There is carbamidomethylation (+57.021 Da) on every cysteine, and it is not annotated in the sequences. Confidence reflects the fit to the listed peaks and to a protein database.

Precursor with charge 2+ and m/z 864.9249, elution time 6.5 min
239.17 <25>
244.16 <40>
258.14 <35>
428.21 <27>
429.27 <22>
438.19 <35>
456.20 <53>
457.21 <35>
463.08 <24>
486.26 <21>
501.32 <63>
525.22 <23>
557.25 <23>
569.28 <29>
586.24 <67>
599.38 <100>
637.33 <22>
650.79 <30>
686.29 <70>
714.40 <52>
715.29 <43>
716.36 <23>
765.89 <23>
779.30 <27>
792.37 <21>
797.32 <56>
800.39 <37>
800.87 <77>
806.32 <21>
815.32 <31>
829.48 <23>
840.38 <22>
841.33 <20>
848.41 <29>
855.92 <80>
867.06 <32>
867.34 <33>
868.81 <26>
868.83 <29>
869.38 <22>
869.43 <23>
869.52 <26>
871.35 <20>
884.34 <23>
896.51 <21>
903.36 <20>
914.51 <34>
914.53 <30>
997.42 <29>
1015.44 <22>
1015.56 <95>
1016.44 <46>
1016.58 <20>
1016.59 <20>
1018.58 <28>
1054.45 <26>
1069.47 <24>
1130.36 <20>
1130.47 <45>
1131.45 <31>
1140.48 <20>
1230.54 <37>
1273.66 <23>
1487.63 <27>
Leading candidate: none found
Measured neutral mass: 1727.835 Da

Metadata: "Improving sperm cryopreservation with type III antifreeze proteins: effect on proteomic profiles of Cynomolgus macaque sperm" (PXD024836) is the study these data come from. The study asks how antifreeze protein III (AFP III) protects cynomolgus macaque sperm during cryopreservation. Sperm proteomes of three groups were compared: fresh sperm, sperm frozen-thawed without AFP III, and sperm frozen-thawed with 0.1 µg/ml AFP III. Recorded for this sample: organism: Macaca fascicularis; material: sperm. Digestion: trypsin. The data come from timsTOF Pro.